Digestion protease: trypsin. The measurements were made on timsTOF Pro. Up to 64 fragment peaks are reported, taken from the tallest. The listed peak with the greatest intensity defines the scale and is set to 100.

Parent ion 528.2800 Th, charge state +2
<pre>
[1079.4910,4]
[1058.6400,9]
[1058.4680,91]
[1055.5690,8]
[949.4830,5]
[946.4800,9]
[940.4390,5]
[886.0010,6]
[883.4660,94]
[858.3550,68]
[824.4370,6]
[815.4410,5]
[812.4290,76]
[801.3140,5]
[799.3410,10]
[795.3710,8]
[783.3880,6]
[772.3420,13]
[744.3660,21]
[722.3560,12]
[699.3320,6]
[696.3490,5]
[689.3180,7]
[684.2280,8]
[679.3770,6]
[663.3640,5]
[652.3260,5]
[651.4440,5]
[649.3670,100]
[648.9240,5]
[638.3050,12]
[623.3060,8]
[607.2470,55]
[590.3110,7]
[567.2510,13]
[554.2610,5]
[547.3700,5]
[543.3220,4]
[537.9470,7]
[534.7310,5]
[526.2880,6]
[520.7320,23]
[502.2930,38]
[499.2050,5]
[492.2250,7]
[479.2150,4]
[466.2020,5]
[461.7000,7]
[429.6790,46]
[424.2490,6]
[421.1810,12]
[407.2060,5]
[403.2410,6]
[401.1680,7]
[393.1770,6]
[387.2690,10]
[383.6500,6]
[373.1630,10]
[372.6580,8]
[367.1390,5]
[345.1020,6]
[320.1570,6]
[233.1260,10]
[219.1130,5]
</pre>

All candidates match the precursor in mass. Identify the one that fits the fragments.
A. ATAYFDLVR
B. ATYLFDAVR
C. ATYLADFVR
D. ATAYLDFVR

Option A. Matches (b and y ions) = 6 for A, 1 for B, 1 for C and 3 for D.

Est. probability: 99%
Peak labels:
387.27 y3
502.29 y4
554.26 b5
649.37 y5
812.43 y6
883.47 y7